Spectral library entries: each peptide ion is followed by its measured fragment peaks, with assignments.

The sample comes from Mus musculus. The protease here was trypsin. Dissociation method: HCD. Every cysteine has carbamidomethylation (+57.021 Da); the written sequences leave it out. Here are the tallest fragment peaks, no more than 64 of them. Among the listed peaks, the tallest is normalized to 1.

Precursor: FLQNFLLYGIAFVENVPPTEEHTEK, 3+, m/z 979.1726
201.124 : 0.064
211.145 : 0.061
212.103 : 0.050
215.139 : 0.052
226.119 : 0.073
233.165 : 0.189 <a2>
242.150 : 0.065 <internal LQ>
243.133 : 0.055
261.159 : 0.182 <b2>
343.162 : 0.063 <internal VEN>
486.236 : 0.053 <b4-NH3>
534.253 : 0.232 <y9 2+>
590.274 : 0.240
643.317 : 0.052 <y5>
737.499 : 0.075
763.409 : 0.067 <b6>
821.445 : 0.066
855.430 : 0.052
859.465 : 0.063 <b7-NH3>
894.470 : 0.066
895.432 : 0.053
915.482 : 0.076
933.479 : 0.072
939.427 : 0.052
947.442 : 0.054
947.639 : 0.058
949.480 : 0.106
958.509 : 0.080
961.527 : 0.091
964.449 : 0.052
966.479 : 0.070
969.999 : 0.078
970.458 : 0.181 <y8>
971.474 : 0.069
975.496 : 0.066
993.495 : 0.061
994.505 : 0.077
1023.518 : 0.053
1039.552 : 0.102 <b8>
1049.514 : 0.108
1066.545 : 0.069
1067.500 : 1.000 <y9>
1072.606 : 0.057
1079.539 : 0.070 <b9-NH3>
1091.594 : 0.072
1096.584 : 0.065 <b9>
1120.572 : 0.066
1134.541 : 0.074
1142.574 : 0.051
1151.596 : 0.052
1157.618 : 0.060
1166.585 : 0.092 <y10>
1201.605 : 0.052
1207.632 : 0.093
1212.631 : 0.054
1280.625 : 0.126 <y11>
1281.648 : 0.071
1282.193 : 0.062
1384.685 : 0.056
1409.656 : 0.103 <y12>
1501.737 : 0.060
1502.736 : 0.067
1508.728 : 0.058 <y13>
1726.830 : 0.066 <y15>
Est. probability: 90%

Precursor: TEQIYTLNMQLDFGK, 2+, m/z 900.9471
129.066 : 0.076
129.102 : 0.249 <y1-H2O>
130.086 : 0.066 <y1-NH3>
136.075 : 0.278 <immonium Y>
147.113 : 0.176 <y1>
159.091 : 0.064
169.097 : 0.056
175.119 : 0.182
183.149 : 0.061
185.091 : 0.065
187.144 : 0.082 <internal TL-CO>
196.144 : 0.064
197.128 : 0.189 <internal TL-H2O>
201.123 : 0.061
203.102 : 0.285 <a2>
204.133 : 0.157 <y2>
213.087 : 0.069 <b2-H2O>
214.154 : 0.236 <internal QI-CO>
215.139 : 0.073 <internal TL>
216.540 : 0.138
225.124 : 0.057
228.134 : 0.061 <internal LN>
231.097 : 0.426 <b2>
240.098 : 0.095 <internal EQ-H2O>
242.150 : 0.125 <internal QI>
248.124 : 0.069
249.161 : 0.056
258.110 : 0.108 <internal EQ>
265.119 : 0.067 <internal YT>
339.129 : 0.056
341.147 : 0.098 <b3-H2O>
351.203 : 0.221 <y3>
359.156 : 1.000 <b3>
360.154 : 0.157
374.147 : 0.058 <internal NMQ>
427.219 : 0.064
444.246 : 0.093 <a4>
466.227 : 0.248 <y4>
472.238 : 0.261 <b4>
489.236 : 0.090
501.302 : 0.084
579.313 : 0.211 <y5>
603.254 : 0.077
690.350 : 0.088 <y6-NH3>
707.370 : 0.137 <y6>
708.364 : 0.055
745.892 : 0.152
776.900 : 0.090 <y13-H2O 2+>
826.432 : 0.066
838.410 : 0.218 <y7>
847.401 : 0.073
883.449 : 0.142
891.942 : 0.103 <precursor-H2O 2+>
952.455 : 0.411 <y8>
974.485 : 0.071
1024.529 : 0.057
1065.538 : 0.223 <y9>
1067.535 : 0.090
1166.587 : 0.541 <y10>
1311.631 : 0.075 <y11-H2O>
1312.650 : 0.075
1329.647 : 0.683 <y11>
1442.730 : 0.205 <y12>
1444.758 : 0.066
Est. probability: 99%

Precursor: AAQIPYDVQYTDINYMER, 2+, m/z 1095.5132
160.108 : 0.020
175.119 : 0.068 <y1>
197.128 : 0.028
200.103 : 0.037 <internal AQ>
214.154 : 0.050 <internal QI-CO>
228.135 : 0.023 <internal VQ>
233.128 : 0.080 <internal PY-CO>
242.149 : 0.031 <internal QI>
243.145 : 0.046 <a3>
261.123 : 0.034 <internal PY>
271.140 : 0.866 <b3>
302.798 : 0.020
304.162 : 0.023 <y2>
313.188 : 0.029 <internal AQI>
339.202 : 0.028 <internal QIP>
356.229 : 0.064 <a4>
368.193 : 0.019
376.150 : 0.185 <internal PYD>
384.224 : 0.101 <b4>
435.202 : 0.033 <y3>
447.223 : 0.057
458.169 : 0.027
475.218 : 0.081 <internal PYDV>
492.248 : 0.024 <internal VQYT>
571.253 : 0.028
598.266 : 0.035 <y4>
603.279 : 0.083 <internal PYDVQ>
683.341 : 0.034
712.306 : 0.089 <y5>
745.352 : 0.029
766.338 : 0.040 <internal PYDVQY>
803.419 : 0.031
825.392 : 0.156 <y6>
895.391 : 0.026 <y14-NH3 2+>
903.901 : 0.123 <y14 2+>
940.416 : 0.081 <y7>
960.447 : 0.035 <y15 2+>
960.933 : 0.023
1041.464 : 0.179 <y8>
1043.458 : 0.026
1077.488 : 0.022
1086.509 : 0.026 <precursor-H2O 2+>
1169.551 : 0.051
1204.533 : 0.232 <y9>
1225.075 : 0.024
1261.571 : 0.020
1307.102 : 0.019
1314.584 : 0.019 <y10-H2O>
1315.569 : 0.047 <y10-NH3>
1332.591 : 0.198 <y10>
1431.661 : 0.144 <y11>
1433.643 : 0.029
1529.647 : 0.021 <y12-NH3>
1546.696 : 0.107 <y12>
1547.670 : 0.069
1684.901 : 0.104
1686.883 : 0.036
1709.753 : 0.059 <y13>
1789.760 : 0.031 <y14-NH3>
1790.741 : 0.024
1806.811 : 1.000 <y14>
1808.772 : 0.370
1809.700 : 0.023
1919.851 : 0.041
Est. probability: 99%

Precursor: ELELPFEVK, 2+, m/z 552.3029
81.070 : 0.087
84.045 : 0.138 <immonium E-H2O>
84.081 : 0.255 <immonium K-NH3>
86.097 : 1.000 <immonium L/I>
102.055 : 0.261 <a1>
104.053 : 0.058
110.071 : 0.155
120.081 : 0.551 <immonium F>
123.117 : 0.304
128.107 : 0.095
129.102 : 0.340 <y1-H2O>
130.065 : 0.080
130.086 : 0.172 <y1-NH3>
136.075 : 0.367
143.093 : 0.158
143.118 : 0.121
145.049 : 0.058
147.112 : 0.251 <y1>
159.077 : 0.069
159.091 : 0.088
171.113 : 0.071
173.129 : 0.056
175.119 : 0.203
181.060 : 0.070
183.149 : 0.107
184.133 : 0.144
185.165 : 0.082
187.144 : 0.053
195.185 : 0.074
197.128 : 0.457
198.087 : 0.088
199.179 : 0.111
201.123 : 0.189 <internal EV-CO>
202.107 : 0.564
208.071 : 0.072
215.138 : 0.508 <a2>
216.736 : 0.198
217.134 : 0.095 <internal PF-CO>
225.123 : 0.266 <b2-H2O>
226.082 : 0.139
229.118 : 0.063 <internal EV>
243.132 : 0.318 <b2>
244.165 : 0.065
245.126 : 0.071 <internal PF>
246.180 : 0.146 <y2>
284.185 : 0.128
284.683 : 0.139
285.183 : 0.160
310.175 : 0.091 <y5 2+>
324.215 : 0.074
326.170 : 0.100
354.165 : 0.214 <b3-H2O>
357.211 : 0.078 <y3-H2O>
374.172 : 0.268 <internal PFE>
375.222 : 0.080 <y3>
445.244 : 0.066
473.239 : 0.155 <internal PFEV>
485.283 : 0.118
519.280 : 0.053
522.298 : 0.062
619.342 : 0.712 <y5>
661.338 : 0.082
732.426 : 0.094 <y6>
861.458 : 0.112
Est. probability: 99%

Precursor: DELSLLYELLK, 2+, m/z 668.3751
102.056 : 0.055 <immonium E>
116.071 : 0.047
120.081 : 0.145
128.107 : 0.038
129.102 : 0.083 <y1-H2O>
130.087 : 0.070 <y1-NH3>
136.076 : 0.075 <immonium Y>
147.113 : 0.159 <y1>
159.113 : 0.480
173.129 : 0.111 <internal LS-CO>
175.119 : 0.183
181.060 : 0.100
183.113 : 0.042 <internal LS-H2O>
187.108 : 0.350
199.071 : 0.083
199.181 : 0.062 <internal LL-CO>
201.124 : 0.214 <internal LS>
215.139 : 0.039 <internal EL-CO>
217.082 : 0.613 <a2>
225.196 : 0.048
227.177 : 0.057 <internal LL>
229.155 : 0.052
243.134 : 0.037 <internal EL>
245.077 : 1.000 <b2>
255.172 : 0.061
260.196 : 0.109 <y2>
274.188 : 0.036
277.156 : 0.056 <internal LY>
293.112 : 0.095 <internal YE>
296.197 : 0.104 <internal LSL-H2O>
300.193 : 0.073
312.155 : 0.056
314.208 : 0.115 <internal LSL>
340.152 : 0.042 <b3-H2O>
341.218 : 0.039
355.070 : 0.060
358.162 : 0.132 <b3>
359.029 : 0.222
369.214 : 0.153
373.282 : 0.129 <y3>
387.224 : 0.045
406.197 : 0.193 <internal LYE>
409.174 : 0.040
421.257 : 0.055
427.183 : 0.207 <b4-H2O>
445.192 : 0.075 <b4>
502.324 : 0.116 <y4>
519.284 : 0.141 <internal LLYE>
540.265 : 0.051 <b5-H2O>
588.305 : 0.056
606.315 : 0.084
607.336 : 0.244
665.389 : 0.283 <y5>
701.385 : 0.038
719.397 : 0.061
722.362 : 0.194
778.470 : 0.334 <y6>
835.446 : 0.329
891.557 : 0.218 <y7>
948.528 : 0.116
978.589 : 0.495 <y8>
1035.564 : 0.279
1091.669 : 0.139 <y9>
1148.652 : 0.109
Est. probability: 99%